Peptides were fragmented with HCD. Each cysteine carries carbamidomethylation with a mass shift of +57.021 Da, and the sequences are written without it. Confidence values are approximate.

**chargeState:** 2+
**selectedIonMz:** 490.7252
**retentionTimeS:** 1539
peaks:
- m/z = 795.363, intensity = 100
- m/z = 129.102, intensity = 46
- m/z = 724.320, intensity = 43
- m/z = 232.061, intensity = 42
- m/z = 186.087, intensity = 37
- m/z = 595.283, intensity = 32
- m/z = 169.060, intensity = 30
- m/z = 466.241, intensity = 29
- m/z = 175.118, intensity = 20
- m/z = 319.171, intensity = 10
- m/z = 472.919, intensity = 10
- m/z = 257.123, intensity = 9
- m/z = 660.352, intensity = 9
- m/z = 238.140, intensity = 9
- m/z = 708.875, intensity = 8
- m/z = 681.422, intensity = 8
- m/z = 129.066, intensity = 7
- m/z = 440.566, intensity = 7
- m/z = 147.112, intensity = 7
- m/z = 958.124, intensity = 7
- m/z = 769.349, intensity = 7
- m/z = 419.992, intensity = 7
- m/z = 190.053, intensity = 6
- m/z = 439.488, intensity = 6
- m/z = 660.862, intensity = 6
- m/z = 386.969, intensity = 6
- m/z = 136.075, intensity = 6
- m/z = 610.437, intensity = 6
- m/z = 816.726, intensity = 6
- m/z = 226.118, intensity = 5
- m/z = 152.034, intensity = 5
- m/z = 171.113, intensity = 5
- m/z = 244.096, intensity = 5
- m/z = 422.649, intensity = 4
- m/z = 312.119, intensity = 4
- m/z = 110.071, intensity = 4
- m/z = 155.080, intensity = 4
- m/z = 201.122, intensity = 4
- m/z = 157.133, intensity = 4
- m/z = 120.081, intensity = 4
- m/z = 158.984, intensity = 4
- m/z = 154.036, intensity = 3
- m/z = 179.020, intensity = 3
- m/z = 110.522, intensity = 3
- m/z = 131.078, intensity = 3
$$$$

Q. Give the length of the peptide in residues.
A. The peptide has 9 residues.

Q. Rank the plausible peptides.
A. GQAEEFSGR [99%]

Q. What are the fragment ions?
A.
y7	795.363
y6	724.320
b2	186.087
y5	595.283
b2-17	169.060
y4	466.241
y1	175.118
y3	319.171
b3	257.123
imm. F	120.081

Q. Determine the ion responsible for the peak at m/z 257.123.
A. At m/z 257.123: b3, corresponding to the first 3 residues (GQA), charge 1+.